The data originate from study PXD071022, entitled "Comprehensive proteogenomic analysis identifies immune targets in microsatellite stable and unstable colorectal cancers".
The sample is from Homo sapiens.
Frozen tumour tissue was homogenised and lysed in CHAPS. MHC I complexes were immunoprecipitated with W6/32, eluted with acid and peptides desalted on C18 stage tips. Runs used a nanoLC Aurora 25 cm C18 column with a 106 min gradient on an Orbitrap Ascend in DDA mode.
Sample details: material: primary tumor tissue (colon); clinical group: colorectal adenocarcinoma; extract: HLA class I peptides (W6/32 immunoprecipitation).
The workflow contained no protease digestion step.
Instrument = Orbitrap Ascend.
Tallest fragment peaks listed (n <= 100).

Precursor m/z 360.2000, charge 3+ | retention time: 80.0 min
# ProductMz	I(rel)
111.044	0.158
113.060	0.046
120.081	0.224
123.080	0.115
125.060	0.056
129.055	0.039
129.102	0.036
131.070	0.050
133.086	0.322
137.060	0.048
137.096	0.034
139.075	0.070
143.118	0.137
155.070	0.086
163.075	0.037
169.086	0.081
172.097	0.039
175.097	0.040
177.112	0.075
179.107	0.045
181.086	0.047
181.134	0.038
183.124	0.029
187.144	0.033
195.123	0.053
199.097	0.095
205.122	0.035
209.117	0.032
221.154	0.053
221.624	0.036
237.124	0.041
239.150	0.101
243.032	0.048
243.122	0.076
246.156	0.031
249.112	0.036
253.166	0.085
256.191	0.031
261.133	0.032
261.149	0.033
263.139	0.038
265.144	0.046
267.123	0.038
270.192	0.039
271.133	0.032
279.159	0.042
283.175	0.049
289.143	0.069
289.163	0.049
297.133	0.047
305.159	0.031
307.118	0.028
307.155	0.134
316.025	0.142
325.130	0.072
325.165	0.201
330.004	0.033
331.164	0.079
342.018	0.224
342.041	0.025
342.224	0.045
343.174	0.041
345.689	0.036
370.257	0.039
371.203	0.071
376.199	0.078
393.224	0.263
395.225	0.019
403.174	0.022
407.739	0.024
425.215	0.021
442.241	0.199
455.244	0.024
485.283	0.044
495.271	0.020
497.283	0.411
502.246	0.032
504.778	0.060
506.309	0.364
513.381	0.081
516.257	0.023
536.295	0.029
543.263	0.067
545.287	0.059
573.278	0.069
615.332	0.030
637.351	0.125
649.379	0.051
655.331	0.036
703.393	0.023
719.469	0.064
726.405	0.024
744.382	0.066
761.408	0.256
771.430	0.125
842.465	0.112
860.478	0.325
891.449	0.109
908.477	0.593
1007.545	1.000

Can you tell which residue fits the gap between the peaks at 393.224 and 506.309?
Measured gap 113.085 versus residue mass 113.084: a match to leucine or isoleucine (L/I).

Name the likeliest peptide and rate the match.
AVRDMLRAF
Conf.: 0.99
Other contenders: nothing close

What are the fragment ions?
immonium F 120.081
a2 143.118
b4++ 221.624
y2 237.124
VRD internal 371.203
y3-NH3 376.199
y3 393.224
RDM internal 403.174
b4-NH3 425.215
b4 442.241
y8-H2O++ 495.271
VRDM internal 502.246
y4 506.309
RDML internal 516.257
a5 545.287
b5 573.278
y5 637.351
b7 842.465
y7-NH3 891.449
y7 908.477
y8 1007.545

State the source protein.
5-oxoprolinase (OPLAH, O14841), residues 963 to 971.

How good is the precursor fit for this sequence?
The error is +2.6 ppm, given a calculated m/z of 360.1991.

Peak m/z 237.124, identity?
The ion y2 gives the peak at m/z 237.124; it corresponds to the last 2 residues (AF), charge 1+.